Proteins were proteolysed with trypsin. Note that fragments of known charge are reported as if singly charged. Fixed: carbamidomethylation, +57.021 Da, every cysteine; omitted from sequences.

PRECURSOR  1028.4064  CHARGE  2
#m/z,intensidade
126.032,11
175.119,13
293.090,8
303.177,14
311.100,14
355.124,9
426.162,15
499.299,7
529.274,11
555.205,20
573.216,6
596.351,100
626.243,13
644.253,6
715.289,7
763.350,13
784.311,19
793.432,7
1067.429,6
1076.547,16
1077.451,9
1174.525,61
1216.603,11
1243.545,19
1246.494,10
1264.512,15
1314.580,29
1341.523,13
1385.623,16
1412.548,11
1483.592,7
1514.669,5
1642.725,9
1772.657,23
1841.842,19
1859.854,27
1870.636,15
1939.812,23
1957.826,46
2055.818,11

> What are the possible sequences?
EGEGAEAAS[Phospho]PGEQS[Phospho]PPVQR, probability 99%

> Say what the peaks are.
175.119 = y1 | 303.177 = y2 | 499.299 = y4 | 596.351 = y5 | 763.350 = y6 | 1174.525 = y10 | 1341.523 = y11 | 1412.548 = y12 | 1483.592 = y13 | 573.216 = b6 | 644.253 = b7 | 715.289 = b8 | 793.432 = y7-H3PO4 | 1076.547 = y10-H3PO4 | 1243.545 = y11-H3PO4 | 1314.580 = y12-H3PO4 | 1385.623 = y13-H3PO4 | 1514.669 = y14-H3PO4 | 1642.725 = y16-H3PO4 | 355.124 = b4-H2O | 426.162 = b5-H2O | 555.205 = b6-H2O | 626.243 = b7-H2O | 784.311 = b9-H3PO4 | 1067.429 = b12-H3PO4 | 2055.818 = prec

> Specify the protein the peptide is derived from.
Lethal giant larvae (A0A913X5K3), residues 665 to 683; number of other genes with the same peptide: 1.

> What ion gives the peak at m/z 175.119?
Peak m/z 175.119 -> y1: the last residue (R), charge 1+.